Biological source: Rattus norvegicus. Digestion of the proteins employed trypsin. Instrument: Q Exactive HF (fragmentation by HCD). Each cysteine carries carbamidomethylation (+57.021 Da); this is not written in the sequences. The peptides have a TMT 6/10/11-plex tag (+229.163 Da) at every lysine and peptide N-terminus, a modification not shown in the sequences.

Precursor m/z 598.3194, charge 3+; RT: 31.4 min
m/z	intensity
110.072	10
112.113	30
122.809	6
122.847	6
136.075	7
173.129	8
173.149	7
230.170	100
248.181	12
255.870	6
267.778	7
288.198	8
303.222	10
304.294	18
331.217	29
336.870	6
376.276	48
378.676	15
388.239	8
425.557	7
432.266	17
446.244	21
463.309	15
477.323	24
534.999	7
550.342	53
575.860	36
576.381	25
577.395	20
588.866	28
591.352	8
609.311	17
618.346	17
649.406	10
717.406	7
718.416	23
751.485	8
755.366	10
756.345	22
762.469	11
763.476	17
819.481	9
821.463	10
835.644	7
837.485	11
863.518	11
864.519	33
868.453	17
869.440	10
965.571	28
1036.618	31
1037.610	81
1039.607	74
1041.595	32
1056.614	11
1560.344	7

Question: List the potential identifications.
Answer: DTYM(+15.99)LSSTVSSK 0.99

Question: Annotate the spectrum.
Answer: 376.276 is y1, 463.309 is y2, 550.342 is y3, 649.406 is y4, 837.485 is y6, 1037.610 is y8, 446.244 is b2, 609.311 is b3, 756.345 is b4, 869.440 is b5, 819.481 is y6-H2O, 136.075 is immonium Y, 230.170 is intact tag

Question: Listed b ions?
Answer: b2, b3, b4 and b5.

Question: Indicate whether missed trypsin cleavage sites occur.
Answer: No.

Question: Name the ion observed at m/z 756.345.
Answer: The annotation at m/z 756.345 is b4, which stands for the first 4 residues (DTYM), charge 1+.